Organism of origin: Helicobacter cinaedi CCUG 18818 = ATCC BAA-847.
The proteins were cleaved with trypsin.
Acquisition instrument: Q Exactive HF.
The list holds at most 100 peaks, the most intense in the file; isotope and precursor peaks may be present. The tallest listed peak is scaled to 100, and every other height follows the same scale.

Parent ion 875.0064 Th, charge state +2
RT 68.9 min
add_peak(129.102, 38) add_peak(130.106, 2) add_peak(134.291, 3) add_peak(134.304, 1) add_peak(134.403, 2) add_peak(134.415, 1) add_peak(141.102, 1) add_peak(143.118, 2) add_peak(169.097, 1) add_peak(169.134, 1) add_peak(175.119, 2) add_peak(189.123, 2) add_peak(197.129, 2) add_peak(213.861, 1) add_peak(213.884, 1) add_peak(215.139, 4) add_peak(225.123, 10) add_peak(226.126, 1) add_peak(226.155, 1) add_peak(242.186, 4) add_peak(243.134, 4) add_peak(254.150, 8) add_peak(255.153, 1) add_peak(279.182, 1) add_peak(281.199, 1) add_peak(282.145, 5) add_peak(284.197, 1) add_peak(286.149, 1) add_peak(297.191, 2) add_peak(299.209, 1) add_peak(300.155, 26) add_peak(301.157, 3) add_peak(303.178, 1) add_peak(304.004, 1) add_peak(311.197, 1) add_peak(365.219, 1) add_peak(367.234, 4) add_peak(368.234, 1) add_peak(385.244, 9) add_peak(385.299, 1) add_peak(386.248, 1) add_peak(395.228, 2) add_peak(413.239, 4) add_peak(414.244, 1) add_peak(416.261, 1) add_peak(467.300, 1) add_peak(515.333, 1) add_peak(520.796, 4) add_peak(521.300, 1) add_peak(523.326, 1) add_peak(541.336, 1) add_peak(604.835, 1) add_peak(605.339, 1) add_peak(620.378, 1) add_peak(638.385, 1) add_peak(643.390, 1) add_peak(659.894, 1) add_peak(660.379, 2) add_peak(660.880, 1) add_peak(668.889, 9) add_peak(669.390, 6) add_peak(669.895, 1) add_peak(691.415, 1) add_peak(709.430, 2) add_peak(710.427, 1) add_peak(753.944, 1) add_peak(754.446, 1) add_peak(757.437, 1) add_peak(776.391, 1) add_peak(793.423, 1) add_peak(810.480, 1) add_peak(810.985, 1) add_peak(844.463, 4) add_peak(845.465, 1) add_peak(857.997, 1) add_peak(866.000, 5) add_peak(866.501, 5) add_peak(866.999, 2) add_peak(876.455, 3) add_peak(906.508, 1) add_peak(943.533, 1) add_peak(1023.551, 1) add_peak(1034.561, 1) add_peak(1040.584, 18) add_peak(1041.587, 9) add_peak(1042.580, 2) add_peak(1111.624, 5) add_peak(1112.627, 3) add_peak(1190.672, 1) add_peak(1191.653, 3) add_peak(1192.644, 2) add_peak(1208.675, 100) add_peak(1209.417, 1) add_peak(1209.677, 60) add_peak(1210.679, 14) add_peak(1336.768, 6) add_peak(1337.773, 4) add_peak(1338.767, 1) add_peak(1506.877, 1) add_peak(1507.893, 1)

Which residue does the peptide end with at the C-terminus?
Arginine, i.e. R.

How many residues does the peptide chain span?
It has 16 residues.

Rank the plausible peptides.
ELGLKPAPVSNQVIQR
Probability: 0.99
Other possibilities: none

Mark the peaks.
141.102 PA-CO internal | 169.097 PA internal | 169.134 PV-CO internal | 175.119 y1+ | 197.129 PV internal | 215.139 a2+ | 225.123 b2-H2O+ | 226.126 b2-H2O+ isotope | 226.155 KP internal | 242.186 LK internal | 243.134 b2+ | 282.145 b3-H2O+ | 284.197 LGL internal | 286.149 y2-NH3+ | 297.191 KPA internal | 299.209 GLK internal | 300.155 b3+ | 301.157 b3+ isotope | 303.178 y2+ | 365.219 PAPV internal | 385.244 a4+ | 386.248 a4+ isotope | 395.228 b4-H2O+ | 413.239 b4+ | 414.244 b4+ isotope | 416.261 y3+ | 515.333 y4+ | 520.796 y9++ | 521.300 y9++ isotope | 523.326 b5-H2O+ | 541.336 b5+ | 604.835 y11++ | 605.339 y11++ isotope | 620.378 b6-H2O+ | 638.385 b6+ | 643.390 y5+ | 660.379 y12-NH3++ | 660.880 y12-NH3++ isotope | 668.889 y12++ | 669.390 y12++ isotope | 669.895 y12++ 2nd isotope | 691.415 b7-H2O+ | 709.430 b7+ | 753.944 y14++ | 754.446 y14++ isotope | 757.437 y6+ | 810.480 y15++ | 810.985 y15++ isotope | 844.463 y7+ | 845.465 y7+ isotope | 866.000 precursor-H2O++ | 866.501 precursor-H2O++ isotope | 866.999 precursor-H2O++ 2nd isotope | 943.533 y8+ | 1023.551 y9-NH3+ | 1040.584 y9+ | 1041.587 y9+ isotope | 1111.624 y10+ | 1112.627 y10+ isotope | 1190.672 y11-H2O+ | 1191.653 y11-NH3+ | 1208.675 y11+ | 1209.677 y11+ isotope | 1210.679 y11+ 2nd isotope | 1336.768 y12+ | 1337.773 y12+ isotope | 1338.767 y12+ 2nd isotope | 1506.877 y14+ | 1507.893 y14+ isotope